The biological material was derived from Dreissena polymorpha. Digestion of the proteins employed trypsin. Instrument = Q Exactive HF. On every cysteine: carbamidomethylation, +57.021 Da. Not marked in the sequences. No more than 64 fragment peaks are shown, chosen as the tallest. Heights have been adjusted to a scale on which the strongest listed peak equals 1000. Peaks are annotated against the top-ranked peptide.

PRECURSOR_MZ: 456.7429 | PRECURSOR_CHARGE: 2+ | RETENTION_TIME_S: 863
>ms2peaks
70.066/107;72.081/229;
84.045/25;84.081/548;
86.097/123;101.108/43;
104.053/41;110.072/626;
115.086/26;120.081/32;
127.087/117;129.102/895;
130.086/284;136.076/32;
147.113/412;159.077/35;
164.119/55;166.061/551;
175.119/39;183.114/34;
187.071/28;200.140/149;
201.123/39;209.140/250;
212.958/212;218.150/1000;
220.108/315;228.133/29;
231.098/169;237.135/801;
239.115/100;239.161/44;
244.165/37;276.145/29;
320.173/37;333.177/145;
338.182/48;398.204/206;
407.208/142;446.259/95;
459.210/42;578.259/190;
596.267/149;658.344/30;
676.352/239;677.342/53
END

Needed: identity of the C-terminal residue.
Lysine, i.e. K.

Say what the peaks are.
72.081 [imm. V], 84.045 [imm. E-H2O], 84.081 [imm. K-NH3], 86.097 [imm. L/I], 101.108 [imm. K], 110.072 [imm. H], 129.102 [y1-H2O], 130.086 [y1-NH3], 147.113 [y1], 159.077 [internal DA-CO], 187.071 [internal DA], 200.140 [y2-H2O], 201.123 [y2-NH3], 209.140 [a2], 218.150 [y2], 231.098 [internal TE], 237.135 [b2], 239.115 [internal HT], 320.173 [b3-H2O], 333.177 [y3], 338.182 [b3], 398.204 [y7-H2O(2+)], 407.208 [y7(2+)], 446.259 [y4], 459.210 [internal TELD], 658.344 [y6-H2O], 676.352 [y6]

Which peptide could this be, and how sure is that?
VHTELDAK
Certainty: 99%

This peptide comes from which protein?
Complement component 1 Q subcomponent-binding protein, mitochondrial (DPMN_009224, A0A9D4MZ78), residues 27 to 34.

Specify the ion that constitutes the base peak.
The peak at m/z 218.150 is the ion y2, which here means the last 2 residues (AK), charge 1+.